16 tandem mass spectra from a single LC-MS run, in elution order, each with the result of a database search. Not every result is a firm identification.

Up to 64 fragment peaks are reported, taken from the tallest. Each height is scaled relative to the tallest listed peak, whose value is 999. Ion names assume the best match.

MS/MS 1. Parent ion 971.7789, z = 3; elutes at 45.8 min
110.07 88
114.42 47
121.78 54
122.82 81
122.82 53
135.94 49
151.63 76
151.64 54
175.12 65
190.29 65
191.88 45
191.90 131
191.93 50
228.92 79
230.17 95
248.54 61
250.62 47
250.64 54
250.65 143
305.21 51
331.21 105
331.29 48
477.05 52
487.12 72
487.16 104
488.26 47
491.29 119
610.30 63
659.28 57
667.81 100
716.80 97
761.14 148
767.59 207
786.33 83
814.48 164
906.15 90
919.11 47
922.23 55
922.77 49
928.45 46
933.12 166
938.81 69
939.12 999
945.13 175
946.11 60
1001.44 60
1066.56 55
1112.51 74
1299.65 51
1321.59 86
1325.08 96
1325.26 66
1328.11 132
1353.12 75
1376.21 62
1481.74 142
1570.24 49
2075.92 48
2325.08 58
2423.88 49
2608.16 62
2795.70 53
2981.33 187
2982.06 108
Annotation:
- y1 +R, 175.12
- y3 +GV, 331.21
- y7, 814.48
- y9 +HD, 1066.56
- y14, 1481.74
- b9++, 659.28
- b10++ +D, 716.80
- y21-H3PO4++, 1112.51
- b7-H3PO4++, 488.26
- b9-H3PO4++, 610.30
- b10-H3PO4++, 667.81
- b17-H3PO4++, 1001.44
- parent-H3PO4+++, 939.12
- immonium H, 110.07
- whole tag, 305.21
Top candidate: [+304.2071]-TGESARS[+79.9663]EDDAASGEHDIQIEGVR
Confidence: tentative, 55%
Close rivals: [+304.2071]-TGES[+79.9663]ARSEDDAASGEHDIQIEGVR, doubtful, 30%; [+304.2071]-T[+79.9663]GESARSEDDAASGEHDIQIEGVR, doubtful, 5%
Positional isomers that this scan does not fully resolve.

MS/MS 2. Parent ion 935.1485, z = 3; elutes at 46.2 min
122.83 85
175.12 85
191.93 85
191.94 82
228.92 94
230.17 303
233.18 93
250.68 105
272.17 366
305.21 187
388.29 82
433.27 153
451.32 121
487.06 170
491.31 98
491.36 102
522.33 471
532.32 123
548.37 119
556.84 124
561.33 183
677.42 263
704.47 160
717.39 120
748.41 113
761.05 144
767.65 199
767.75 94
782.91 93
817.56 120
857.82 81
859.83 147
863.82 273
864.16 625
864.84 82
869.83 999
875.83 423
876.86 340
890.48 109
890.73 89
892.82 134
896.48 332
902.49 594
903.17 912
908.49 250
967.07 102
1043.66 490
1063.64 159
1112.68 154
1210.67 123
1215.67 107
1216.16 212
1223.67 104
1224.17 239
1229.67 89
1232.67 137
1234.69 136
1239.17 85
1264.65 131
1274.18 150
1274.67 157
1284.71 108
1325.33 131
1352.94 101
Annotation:
- y1 +R, 175.12
- y2 +P, 272.17
- y3 +K[+304.2071], 704.47
- y4 +L, 817.56
- y6 +PE, 1043.66
- y6++, 522.33
- b1 +[+304.2071]-Q, 433.27
- b2 +Q, 561.33
- y7-H3PO4, 1112.68
- y7-H3PO4++, 556.84
- b4-H3PO4, 717.39
- b9-H3PO4++, 748.41
- parent-H3PO4+++, 902.49
- whole tag, 305.21
Top candidate: [+304.2071]-QQSS[+79.9663]SSK[+304.2071]GDS[+79.9663]PELK[+304.2071]PR
Confidence: doubtful, 35%
Close rivals: [+304.2071]-QQS[+79.9663]SSSK[+304.2071]GDS[+79.9663]PELK[+304.2071]PR, doubtful, 35%; [+304.2071]-QQSSSS[+79.9663]K[+304.2071]GDS[+79.9663]PELK[+304.2071]PR, doubtful, 15%; [+304.2071]-QQSSS[+79.9663]SK[+304.2071]GDS[+79.9663]PELK[+304.2071]PR, doubtful, 10%
Positional isomers that this scan does not fully resolve.

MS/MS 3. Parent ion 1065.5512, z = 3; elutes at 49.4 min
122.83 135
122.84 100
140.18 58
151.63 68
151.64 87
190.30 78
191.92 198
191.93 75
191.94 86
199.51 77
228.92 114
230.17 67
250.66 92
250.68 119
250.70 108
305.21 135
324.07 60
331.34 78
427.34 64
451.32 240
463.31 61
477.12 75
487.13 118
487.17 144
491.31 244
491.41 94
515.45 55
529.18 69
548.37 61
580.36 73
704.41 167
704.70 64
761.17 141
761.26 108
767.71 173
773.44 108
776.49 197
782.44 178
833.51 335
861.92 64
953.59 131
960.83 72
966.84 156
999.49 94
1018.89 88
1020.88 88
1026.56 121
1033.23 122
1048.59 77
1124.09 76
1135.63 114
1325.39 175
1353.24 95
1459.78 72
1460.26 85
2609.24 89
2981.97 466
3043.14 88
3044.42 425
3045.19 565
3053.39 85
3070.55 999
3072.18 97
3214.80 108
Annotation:
- y1 +K[+304.2071], 451.32
- y2 +E, 580.36
- y4 +PV, 776.49
- y5 +G, 833.51
- y8 +GSA, 1048.59
- y9 +S, 1135.63
- b3 +[+304.2071]-SEK[+304.2071], 953.59
- b8++, 704.41
- b10-H3PO4++, 782.44
- whole tag, 305.21
Top candidate: [+304.2071]-SEK[+304.2071]PAQSASS[+79.9663]PEATSGSAGPVEK[+304.2071]
Confidence: leaning, 75%
Close rivals: [+304.2071]-SEK[+304.2071]PAQSAS[+79.9663]SPEATSGSAGPVEK[+304.2071], doubtful, 15%
Positional isomers that this scan does not fully resolve.

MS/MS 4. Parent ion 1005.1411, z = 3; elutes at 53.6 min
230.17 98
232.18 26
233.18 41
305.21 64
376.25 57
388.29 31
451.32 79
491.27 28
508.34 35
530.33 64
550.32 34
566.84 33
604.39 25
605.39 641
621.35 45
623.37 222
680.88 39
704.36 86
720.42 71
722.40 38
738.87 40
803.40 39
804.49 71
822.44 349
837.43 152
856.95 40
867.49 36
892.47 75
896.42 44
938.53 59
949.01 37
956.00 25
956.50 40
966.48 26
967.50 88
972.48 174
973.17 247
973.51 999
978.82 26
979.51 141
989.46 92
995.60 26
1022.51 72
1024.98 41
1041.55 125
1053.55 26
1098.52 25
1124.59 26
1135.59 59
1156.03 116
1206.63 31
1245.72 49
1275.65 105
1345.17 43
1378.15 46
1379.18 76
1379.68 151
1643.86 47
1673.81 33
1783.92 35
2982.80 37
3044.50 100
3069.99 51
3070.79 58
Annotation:
- y1 +K[+304.2071], 451.32
- y2 +G, 508.34
- y3 +P, 605.39
- y4 +D, 720.42
- y5 +F, 867.49
- y6 +A, 938.53
- y7 +D, 1053.55
- y8 +A, 1124.59
- b3 +[+304.2071]-EK[+304.2071]E, 995.60
- b4++ +H, 566.84
- b6++ +C[+57.0215]D, 704.36
- b7-H3PO4++, 738.87
- b8-H3PO4++, 803.40
- b10-H3PO4++, 896.42
- b12-H3PO4++, 989.46
- b13-H3PO4++, 1024.98
- b14-H3PO4++, 1098.52
- b15-H3PO4++, 1156.03
- parent-H3PO4+++, 972.48
- whole tag, 305.21
Top candidate: [+304.2071]-EK[+304.2071]EHC[+57.0215]DS[+79.9663]EGEADAFDPGK[+304.2071]
Confidence: confident, 99%
Theoretical neutral mass: 3012.3994 Da | Order not fixed by the main ion series: E1-E3, C5-D6, S7-E10

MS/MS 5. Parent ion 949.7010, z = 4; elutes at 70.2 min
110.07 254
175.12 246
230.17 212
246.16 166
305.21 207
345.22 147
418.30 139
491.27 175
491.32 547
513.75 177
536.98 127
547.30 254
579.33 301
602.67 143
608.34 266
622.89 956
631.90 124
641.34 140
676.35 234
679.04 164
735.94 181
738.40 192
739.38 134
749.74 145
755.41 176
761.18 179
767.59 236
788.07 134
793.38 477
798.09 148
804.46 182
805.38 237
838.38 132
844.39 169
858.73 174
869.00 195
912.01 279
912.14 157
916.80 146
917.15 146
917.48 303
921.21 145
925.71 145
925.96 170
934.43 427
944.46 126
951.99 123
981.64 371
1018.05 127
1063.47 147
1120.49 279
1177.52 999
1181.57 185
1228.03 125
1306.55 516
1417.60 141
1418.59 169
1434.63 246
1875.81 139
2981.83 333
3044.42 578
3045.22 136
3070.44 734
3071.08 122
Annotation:
- y1 +R, 175.12
- y2 +A, 246.16
- y3 +V, 345.22
- y5 +AM, 547.30
- y6 +E, 676.35
- y7 +E, 805.38
- y8 +E, 934.43
- y9 +E, 1063.47
- y10 +G, 1120.49
- y11 +G, 1177.52
- y12 +E, 1306.55
- y13 +Q, 1434.63
- y17, 1875.81
- b1 +[+304.2071]-L, 418.30
- b3 +MK[+304.2071], 981.64
- b3++, 491.32
- b10++, 917.48
- b15++, 1181.57
- b15+++, 788.07
- y13-NH3, 1417.60
- b6-H3PO4++, 622.89
- b8-H3PO4++, 735.94
- b9-H3PO4++, 804.46
- b11-H3PO4++, 912.01
- b11-H2O++, 951.99
- b13-H3PO4++, 1018.05
- immonium H, 110.07
- whole tag, 305.21
Top candidate: [+304.2071]-LMK[+304.2071]PPS[+79.9663]PEHQSPDTQQEGGEEEEAMVAR
Confidence: confident, 99%
Theoretical neutral mass: 3794.7778 Da | Order not fixed by the main ion series: M2-K3, P4-Q10, P12-Q15, A24-M25

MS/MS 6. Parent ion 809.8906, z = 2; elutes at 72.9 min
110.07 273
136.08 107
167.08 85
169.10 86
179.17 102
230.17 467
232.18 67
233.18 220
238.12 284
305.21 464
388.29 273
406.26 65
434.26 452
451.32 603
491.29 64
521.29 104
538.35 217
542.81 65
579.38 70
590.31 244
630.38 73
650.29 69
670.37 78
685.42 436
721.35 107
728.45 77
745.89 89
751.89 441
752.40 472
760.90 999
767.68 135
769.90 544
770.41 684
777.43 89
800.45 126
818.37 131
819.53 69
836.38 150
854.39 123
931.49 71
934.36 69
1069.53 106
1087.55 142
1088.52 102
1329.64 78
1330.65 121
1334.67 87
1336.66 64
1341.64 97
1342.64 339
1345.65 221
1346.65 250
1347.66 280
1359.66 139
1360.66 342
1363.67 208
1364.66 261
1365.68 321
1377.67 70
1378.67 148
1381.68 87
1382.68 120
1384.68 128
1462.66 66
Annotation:
- y1 +K[+304.2071], 451.32
- y2 +S, 538.35
- y3 +F, 685.42
- y4 +D, 800.45
- y5 +M, 931.49
- b1 +[+304.2071]-E, 434.26
- b2 +S, 521.29
- b5 +S[+79.9663]MD, 934.36
- y7-H3PO4, 1087.55
- b3-H3PO4, 590.31
- b4-H3PO4, 721.35
- b5-H3PO4, 836.38
- a1, 406.26
- parent-H3PO4++, 760.90
- whole tag, 305.21
Top candidate: [+304.2071]-ESS[+79.9663]MDFSK[+304.2071]
Confidence: confident, 98%
Theoretical neutral mass: 1617.7607 Da | Order not fixed by the main ion series: none

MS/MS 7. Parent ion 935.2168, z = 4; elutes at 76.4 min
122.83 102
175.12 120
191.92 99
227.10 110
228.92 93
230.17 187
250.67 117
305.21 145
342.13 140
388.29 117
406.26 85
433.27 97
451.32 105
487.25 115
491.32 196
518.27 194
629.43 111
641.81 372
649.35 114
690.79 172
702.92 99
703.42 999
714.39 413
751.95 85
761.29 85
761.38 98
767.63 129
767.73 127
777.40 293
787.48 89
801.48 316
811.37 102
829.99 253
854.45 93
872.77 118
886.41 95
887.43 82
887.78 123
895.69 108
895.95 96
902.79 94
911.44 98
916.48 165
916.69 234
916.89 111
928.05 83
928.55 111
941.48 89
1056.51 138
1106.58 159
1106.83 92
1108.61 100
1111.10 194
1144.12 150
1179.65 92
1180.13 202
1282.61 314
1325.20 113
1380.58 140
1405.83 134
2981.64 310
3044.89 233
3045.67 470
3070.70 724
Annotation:
- y1 +R, 175.12
- y4 +SQQ, 518.27
- y6 +PV, 714.39
- y12, 1380.58
- y12++, 690.79
- b1 +[+304.2071]-Q, 433.27
- b3 +SE, 649.35
- b4 +Q, 777.40
- b7 +PVK[+304.2071], 1405.83
- b7++, 703.42
- b8++ +P, 751.95
- b9++ +V, 801.48
- b10++ +G, 829.99
- b12++ +PV, 928.05
- b15++ +MDD, 1108.61
- b16++ +A, 1144.12
- b17++ +A, 1179.65
- y8-H3PO4, 854.45
- y9-H3PO4, 941.48
- y10-H3PO4, 1056.51
- y12-H3PO4, 1282.61
- y12-H3PO4++, 641.81
- internal-PE, 227.10
- internal-PED, 342.13
- internal-PVK[+304.2071], 629.43
- whole tag, 305.21
- b12++ M+1, 928.55
Top candidate: [+304.2071]-QSEQPVK[+304.2071]PVGPVMDDAAPEDSAS[+79.9663]PVSQQR
Confidence: fairly confident, 95%
Theoretical neutral mass: 3736.8265 Da | Order not fixed by the main ion series: S2-E3, P5-K7, P11-V12, M13-D15, P18-S23, P24-V25, S26-Q28

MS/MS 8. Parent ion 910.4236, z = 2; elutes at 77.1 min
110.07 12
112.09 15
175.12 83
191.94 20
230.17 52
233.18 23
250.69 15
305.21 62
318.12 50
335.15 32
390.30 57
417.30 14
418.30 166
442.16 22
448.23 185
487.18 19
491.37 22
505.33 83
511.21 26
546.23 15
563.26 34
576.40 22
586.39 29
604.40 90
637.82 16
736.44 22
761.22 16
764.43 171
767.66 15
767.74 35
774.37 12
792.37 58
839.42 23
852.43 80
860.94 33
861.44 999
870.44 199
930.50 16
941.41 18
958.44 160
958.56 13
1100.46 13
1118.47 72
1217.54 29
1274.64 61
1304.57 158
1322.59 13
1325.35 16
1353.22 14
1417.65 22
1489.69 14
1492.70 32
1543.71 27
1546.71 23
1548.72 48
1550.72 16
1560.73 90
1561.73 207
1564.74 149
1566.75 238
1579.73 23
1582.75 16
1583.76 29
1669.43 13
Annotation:
- y1 +R, 175.12
- y2 +C[+57.0215], 335.15
- y3 +I, 448.23
- y4 +D, 563.26
- y6 +TQ, 792.37
- b1 +[+304.2071]-L, 418.30
- b2 +S, 505.33
- b3 +V, 604.40
- b4 +C[+57.0215], 764.43
- y2-NH3, 318.12
- y4-NH3, 546.23
- y8-H3PO4, 958.44
- y9-H3PO4, 1118.47
- y10-H3PO4, 1217.54
- y11-H3PO4, 1304.57
- b3-H2O, 586.39
- b6-H3PO4, 930.50
- b9-H3PO4, 1274.64
- a1, 390.30
- a3, 576.40
- a4, 736.44
- parent-H3PO4++, 861.44
- immonium R-NH3, 112.09
- whole tag, 305.21
Top candidate: [+304.2071]-LSVC[+57.0215]PS[+79.9663]TQDIC[+57.0215]R
Confidence: fairly confident, 95%
Theoretical neutral mass: 1818.8330 Da | Order not fixed by the main ion series: P5-S6, T7-Q8

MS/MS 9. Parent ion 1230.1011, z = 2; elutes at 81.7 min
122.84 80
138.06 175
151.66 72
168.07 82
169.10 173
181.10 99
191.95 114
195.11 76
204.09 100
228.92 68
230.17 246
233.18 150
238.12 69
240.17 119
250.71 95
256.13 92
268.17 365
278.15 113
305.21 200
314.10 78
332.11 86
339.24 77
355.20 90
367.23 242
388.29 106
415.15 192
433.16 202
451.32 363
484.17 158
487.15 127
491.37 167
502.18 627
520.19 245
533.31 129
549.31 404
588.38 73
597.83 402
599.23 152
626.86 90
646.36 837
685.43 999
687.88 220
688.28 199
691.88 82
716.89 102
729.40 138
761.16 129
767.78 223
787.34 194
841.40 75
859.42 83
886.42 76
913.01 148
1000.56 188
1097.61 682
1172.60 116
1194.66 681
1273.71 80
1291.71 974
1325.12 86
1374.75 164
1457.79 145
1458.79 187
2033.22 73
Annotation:
- y1 +K[+304.2071], 451.32
- y2 +H, 588.38
- y3 +P, 685.43
- y6 +PSM, 1000.56
- y7 +P, 1097.61
- y8 +P, 1194.66
- y9 +P, 1291.71
- b3 +[+42.0106]-SSD, 332.11
- b4 +T, 433.16
- b5 +S, 520.19
- b7 +PA, 688.28
- b8 +V, 787.34
- b9 +V, 886.42
- y9-H2O, 1273.71
- y10-H3PO4, 1374.75
- y10-H3PO4++, 687.88
- b3-H2O, 314.10
- b4-H2O, 415.15
- b5-H2O, 502.18
- b6-H2O, 599.23
- internal-PA, 169.10
- internal-PP, 195.11
- internal-SPA-H2O, 238.12
- internal-SPA, 256.13
- internal-PAV, 268.17
- internal-SPAV, 355.20
- internal-PAVV, 367.23
- whole tag, 305.21
Top candidate: [+42.0106]-SSDTSPAVVTT[+79.9663]PPPPSMPHK[+304.2071]
Confidence: confident, 99%
Theoretical neutral mass: 2458.1776 Da | Order not fixed by the main ion series: S1-D3, P6-A7, T10-T11, P15-M17

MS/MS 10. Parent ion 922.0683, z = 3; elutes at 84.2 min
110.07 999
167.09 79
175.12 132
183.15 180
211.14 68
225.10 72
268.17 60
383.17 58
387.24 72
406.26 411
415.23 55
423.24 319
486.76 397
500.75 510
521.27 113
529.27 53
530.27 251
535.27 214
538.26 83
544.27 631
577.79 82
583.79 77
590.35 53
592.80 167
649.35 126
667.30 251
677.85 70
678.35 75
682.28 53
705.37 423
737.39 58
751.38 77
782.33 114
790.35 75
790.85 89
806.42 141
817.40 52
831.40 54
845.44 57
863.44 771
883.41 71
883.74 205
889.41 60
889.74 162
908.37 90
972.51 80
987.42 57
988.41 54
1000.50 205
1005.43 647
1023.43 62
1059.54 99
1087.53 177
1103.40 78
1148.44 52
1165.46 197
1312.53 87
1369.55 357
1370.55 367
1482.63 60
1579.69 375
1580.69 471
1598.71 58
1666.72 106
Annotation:
- y1 +R, 175.12
- y3 +FT, 423.24
- y4 +D, 538.26
- y5 +E, 667.30
- y6 +D, 782.33
- y9 +PGS[+79.9663], 1103.40
- b1 +[+304.2071]-T, 406.26
- b3 +PS, 590.35
- b4 +D, 705.37
- b5 +T, 806.42
- b6 +G, 863.44
- b7 +H, 1000.50
- b7++, 500.75
- b8 +S, 1087.53
- b8++, 544.27
- b9++ +P, 592.80
- b10++ +I, 649.35
- b11++ +G, 677.85
- b12++ +F, 751.38
- b13++ +C[+57.0215], 831.40
- y8-H3PO4, 908.37
- y9-H3PO4, 1005.43
- y10-H3PO4, 1165.46
- y11-H3PO4, 1312.53
- y12-H3PO4, 1369.55
- y13-H3PO4, 1482.63
- y14-H3PO4, 1579.69
- y14-H3PO4++, 790.35
- y15-H3PO4, 1666.72
- b6-H2O, 845.44
- b8-H2O++, 535.27
- b9-H2O++, 583.79
- a7, 972.51
- a8, 1059.54
- parent-H3PO4+++, 889.41
- internal-PI-CO, 183.15
- internal-PI, 211.14
- internal-HS, 225.10
- internal-PIG, 268.17
- internal-TGHS, 383.17
- internal-PIGF, 415.23
- immonium H, 110.07
- b11++ M+1, 678.35
- y14-H3PO4++ M+1, 790.85
- parent-H3PO4+++ M+1, 889.74
- y12-H3PO4 M+1, 1370.55
- y14-H3PO4 M+1, 1580.69
Top candidate: [+304.2071]-TPSDTGHSPIGFC[+57.0215]PGS[+79.9663]DEDFTR
Confidence: confident, 99%
Theoretical neutral mass: 2763.1808 Da | Order not fixed by the main ion series: P2-S3, P14-S16, F20-T21

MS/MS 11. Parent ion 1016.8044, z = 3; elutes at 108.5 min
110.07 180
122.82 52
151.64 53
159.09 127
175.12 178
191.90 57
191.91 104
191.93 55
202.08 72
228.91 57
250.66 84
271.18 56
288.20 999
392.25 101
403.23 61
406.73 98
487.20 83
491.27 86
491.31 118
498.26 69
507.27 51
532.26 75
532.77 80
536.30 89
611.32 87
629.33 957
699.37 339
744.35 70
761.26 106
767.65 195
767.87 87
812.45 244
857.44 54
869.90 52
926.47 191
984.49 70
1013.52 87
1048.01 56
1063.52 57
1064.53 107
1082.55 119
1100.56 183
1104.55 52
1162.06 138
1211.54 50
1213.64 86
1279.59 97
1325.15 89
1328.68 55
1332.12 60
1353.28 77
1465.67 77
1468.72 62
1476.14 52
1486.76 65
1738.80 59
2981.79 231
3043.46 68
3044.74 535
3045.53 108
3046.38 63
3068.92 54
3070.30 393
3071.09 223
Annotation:
- y1 +R, 175.12
- y2 +I, 288.20
- y3 +D, 403.23
- y5 +PE, 629.33
- y6 +D, 744.35
- y7 +L, 857.44
- b1 +[+304.2071]-S, 392.25
- b3 +GS, 536.30
- b4 +Y, 699.37
- b5 +L, 812.45
- b7 +NS, 1013.52
- b8 +S, 1100.56
- b9 +I, 1213.64
- y2-NH3, 271.18
- y5-H2O, 611.32
- y9-H3PO4, 1063.52
- y11-H3PO4, 1279.59
- y12-H3PO4, 1465.67
- b8-H2O, 1082.55
- b12-NH3, 1468.72
- b22-H3PO4++, 1332.12
- internal-NS, 202.08
- immonium H, 110.07
- immonium W, 159.09
Top candidate: [+304.2071]-SGSYLNSSINSAWSEHS[+79.9663]LDPEDIR
Confidence: confident, 99%
Theoretical neutral mass: 3047.3834 Da | Order not fixed by the main ion series: G2-S3, N6-S7, N10-S17, P20-E21

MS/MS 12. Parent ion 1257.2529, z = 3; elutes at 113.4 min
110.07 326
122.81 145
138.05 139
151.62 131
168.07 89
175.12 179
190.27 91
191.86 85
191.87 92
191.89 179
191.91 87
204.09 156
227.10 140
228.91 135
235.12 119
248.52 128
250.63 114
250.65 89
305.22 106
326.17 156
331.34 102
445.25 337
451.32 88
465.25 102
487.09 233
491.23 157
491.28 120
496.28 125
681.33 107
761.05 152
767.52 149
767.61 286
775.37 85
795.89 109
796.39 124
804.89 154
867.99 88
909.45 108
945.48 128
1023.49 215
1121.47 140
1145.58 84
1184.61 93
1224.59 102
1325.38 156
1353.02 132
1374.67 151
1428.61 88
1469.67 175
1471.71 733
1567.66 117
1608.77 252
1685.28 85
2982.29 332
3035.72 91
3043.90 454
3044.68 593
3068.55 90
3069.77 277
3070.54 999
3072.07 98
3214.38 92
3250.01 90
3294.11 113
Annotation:
- y1 +R, 175.12
- y4 +GNV, 445.25
- y8, 775.37
- y10 +AV, 945.48
- y12 +TV, 1145.58
- y15 +GGD, 1374.67
- y16 +P, 1471.71
- y17 +H, 1608.77
- y17++, 804.89
- b1 +[+304.2071]-C[+57.0215], 465.25
- b6, 1121.47
- b10, 1567.66
- y17-H2O++, 795.89
- y17-NH3++, 796.39
- b3-H3PO4, 681.33
- b5-H3PO4, 909.45
- b6-H3PO4, 1023.49
- b10-H3PO4, 1469.67
- parent-H3PO4+++, 1224.59
- internal-PEV, 326.17
- internal-PEVVA, 496.28
- immonium H, 110.07
- whole tag, 305.22
Top candidate: [+304.2071]-C[+57.0215]FS[+79.9663]IDNPGYEPEVVAVHPGGDTVAVGGTDGNVR
Confidence: fairly confident, 90%
Theoretical neutral mass: 3768.7416 Da | Order not fixed by the main ion series: F2-N6, P7-E10, P11-V16, G19-D21, T22-V23, A24-V25, G26-D29, G30-V32

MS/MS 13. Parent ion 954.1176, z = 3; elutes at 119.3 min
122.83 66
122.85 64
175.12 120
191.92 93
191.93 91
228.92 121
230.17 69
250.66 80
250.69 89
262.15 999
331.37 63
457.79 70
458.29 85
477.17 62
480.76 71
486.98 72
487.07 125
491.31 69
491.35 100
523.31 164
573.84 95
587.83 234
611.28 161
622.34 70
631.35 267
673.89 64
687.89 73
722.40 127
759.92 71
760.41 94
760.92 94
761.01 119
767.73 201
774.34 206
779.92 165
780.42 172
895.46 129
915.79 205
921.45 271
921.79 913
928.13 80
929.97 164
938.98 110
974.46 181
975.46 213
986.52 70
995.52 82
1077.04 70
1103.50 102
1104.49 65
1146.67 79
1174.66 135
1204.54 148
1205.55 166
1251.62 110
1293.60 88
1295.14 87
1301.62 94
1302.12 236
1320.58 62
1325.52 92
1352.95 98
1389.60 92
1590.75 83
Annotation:
- y1 +R, 175.12
- y2 +S, 262.15
- y5 +SFD, 611.28
- y6 +Y, 774.34
- y8 +SL, 974.46
- y9 +E, 1103.50
- y10 +T, 1204.54
- b6++, 457.79
- b7++ +M, 523.31
- b8 +E, 1174.66
- b8++, 587.83
- b9++ +S, 631.35
- b10++ +L, 687.89
- b9-H2O++, 622.34
- b11-H3PO4++, 722.40
- b12-H3PO4++, 779.92
- a8, 1146.67
- parent-H3PO4+++, 921.45
- b12-H3PO4++ M+1, 780.42
- y8 M+1, 975.46
- y10 M+1, 1205.55
Top candidate: [+304.2071]-RAPLATMESLS[+79.9663]DTESLYSFDSR
Confidence: fairly confident, 90%
Close rivals: [+304.2071]-RAPLATMES[+79.9663]LSDTESLYSFDSR, doubtful, 5%
Positional isomers that this scan does not fully resolve.
Theoretical neutral mass: 2859.3322 Da | Order not fixed by the main ion series: R1-T6, S11-D12, S15-L16, S18-D20

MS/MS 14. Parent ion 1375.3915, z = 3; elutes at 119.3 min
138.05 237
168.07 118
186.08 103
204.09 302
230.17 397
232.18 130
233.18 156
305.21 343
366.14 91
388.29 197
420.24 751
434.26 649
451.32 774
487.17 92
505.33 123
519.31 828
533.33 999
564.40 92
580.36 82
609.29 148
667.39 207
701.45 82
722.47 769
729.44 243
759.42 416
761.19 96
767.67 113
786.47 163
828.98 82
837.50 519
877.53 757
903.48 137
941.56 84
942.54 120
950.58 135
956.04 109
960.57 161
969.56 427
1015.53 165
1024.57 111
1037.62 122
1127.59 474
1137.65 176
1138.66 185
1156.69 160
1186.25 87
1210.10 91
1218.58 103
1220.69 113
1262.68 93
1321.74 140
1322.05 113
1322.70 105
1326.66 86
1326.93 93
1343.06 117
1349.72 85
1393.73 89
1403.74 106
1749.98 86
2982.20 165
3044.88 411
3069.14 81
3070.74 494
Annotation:
- y1 +K[+304.2071], 451.32
- y2 +E, 580.36
- y3 +S, 667.39
- y5 +PL, 877.53
- y6 +M[+15.9949], 1024.57
- y8 +PV, 1220.69
- b1 +[+304.2071]-E, 434.26
- b2 +V, 533.33
- b4 +PE, 759.42
- b6 +PL, 969.56
- b8 +PA, 1137.65
- b10 +PD, 1349.72
- b12++ +EK[+304.2071], 956.04
- y6-CH4SO, 960.57
- y8-CH4SO, 1156.69
- b21-H3PO4++, 1403.74
- a2, 505.33
- a6, 941.56
- a10, 1321.74
- whole tag, 305.21
- b8 M+1, 1138.66
Top candidate: [+304.2071]-EVPEPLPAPDEK[+304.2071]PETDGLVDS[+79.9663]PVM[+15.9949]PLSEK[+304.2071]
Confidence: leaning, 80%
Close rivals: [+304.2071]-EVPEPLPAPDEK[+304.2071]PET[+79.9663]DGLVDSPVM[+15.9949]PLSEK[+304.2071], doubtful, 10%
Positional isomers that this scan does not fully resolve.

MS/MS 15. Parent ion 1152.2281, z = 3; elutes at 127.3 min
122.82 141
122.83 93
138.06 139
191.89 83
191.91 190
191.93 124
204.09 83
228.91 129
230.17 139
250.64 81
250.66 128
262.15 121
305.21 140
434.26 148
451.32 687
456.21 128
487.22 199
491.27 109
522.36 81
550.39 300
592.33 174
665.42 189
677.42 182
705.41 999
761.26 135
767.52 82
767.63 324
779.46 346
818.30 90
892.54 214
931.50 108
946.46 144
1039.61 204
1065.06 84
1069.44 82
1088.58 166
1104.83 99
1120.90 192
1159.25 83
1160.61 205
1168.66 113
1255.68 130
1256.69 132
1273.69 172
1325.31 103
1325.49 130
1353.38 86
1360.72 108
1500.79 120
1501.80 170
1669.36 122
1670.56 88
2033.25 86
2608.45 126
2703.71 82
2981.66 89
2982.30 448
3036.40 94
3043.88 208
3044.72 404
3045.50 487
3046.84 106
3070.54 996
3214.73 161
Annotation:
- y1 +K[+304.2071], 451.32
- y2 +V, 550.39
- y3 +D, 665.42
- y4 +N, 779.46
- y5 +L, 892.54
- y6 +F, 1039.61
- y7 +E, 1168.66
- y8 +S, 1255.68
- b1 +[+304.2071]-E, 434.26
- b3 +TG, 592.33
- b4 +L, 705.41
- b6 +PE, 931.50
- b8 +TQ, 1160.61
- b9 +L, 1273.69
- b10 +S, 1360.72
- b12-H3PO4, 1500.79
- a4, 677.42
- internal-PETQ, 456.21
- whole tag, 305.21
- y8 M+1, 1256.69
- b12-H3PO4 M+1, 1501.80
Top candidate: [+304.2071]-ETGLPETQLSGT[+79.9663]PDTC[+57.0215]QSEFLNDVK[+304.2071]
Confidence: leaning, 80%
Close rivals: [+304.2071]-ETGLPETQLSGTPDT[+79.9663]C[+57.0215]QSEFLNDVK[+304.2071], doubtful, 15%
Positional isomers that this scan does not fully resolve.

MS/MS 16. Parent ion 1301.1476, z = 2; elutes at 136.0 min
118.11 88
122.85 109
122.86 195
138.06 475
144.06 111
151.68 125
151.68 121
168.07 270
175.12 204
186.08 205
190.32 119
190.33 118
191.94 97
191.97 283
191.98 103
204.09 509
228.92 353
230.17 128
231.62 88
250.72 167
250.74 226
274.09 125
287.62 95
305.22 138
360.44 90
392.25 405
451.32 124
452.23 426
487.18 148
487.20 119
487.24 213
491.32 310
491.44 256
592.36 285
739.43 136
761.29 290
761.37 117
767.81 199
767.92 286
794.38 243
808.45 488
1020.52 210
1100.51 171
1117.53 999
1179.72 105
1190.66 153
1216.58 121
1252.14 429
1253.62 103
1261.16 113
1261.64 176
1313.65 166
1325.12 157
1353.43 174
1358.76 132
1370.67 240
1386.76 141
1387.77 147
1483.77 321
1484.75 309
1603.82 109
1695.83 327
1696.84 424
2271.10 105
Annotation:
- y1 +R, 175.12
- y3 +YN, 452.23
- y7, 794.38
- y10 +PPE, 1117.53
- y12 +PV, 1313.65
- y13 +G, 1370.67
- y14 +L, 1483.77
- y16 +PD, 1695.83
- b1 +[+304.2071]-S, 392.25
- b2 +V, 491.32
- b3 +T, 592.36
- b4 +F, 739.43
- b11, 1484.75
- b5-H3PO4, 808.45
- b11-H3PO4, 1386.76
- parent-H3PO4++, 1252.14
- whole tag, 305.22
- b11-H3PO4 M+1, 1387.77
- y16 M+1, 1696.84
Top candidate: [+304.2071]-SVTFS[+79.9663]PDLGPVPPEGLGDYNR
Confidence: fairly confident, 90%
Theoretical neutral mass: 2600.2484 Da | Order not fixed by the main ion series: P6-D7, P10-V11, P12-E14, G15-D18, Y19-N20

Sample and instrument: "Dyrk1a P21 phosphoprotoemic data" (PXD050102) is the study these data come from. The sample was taken from Mus musculus. Whole brains snap-frozen, trypsin-digested, fractionated by solid-phase extraction; phosphopeptides enriched by site-specific antibody immunoaffinity (protein A beads); LC-MS/MS on Orbitrap Fusion. Sample details: material: whole brain; time: postnatal day 21; extract: phosphopeptide immunoaffinity enrichment. The digest was prepared with trypsin. Which instrument and fragmentation? Orbitrap Fusion and HCD.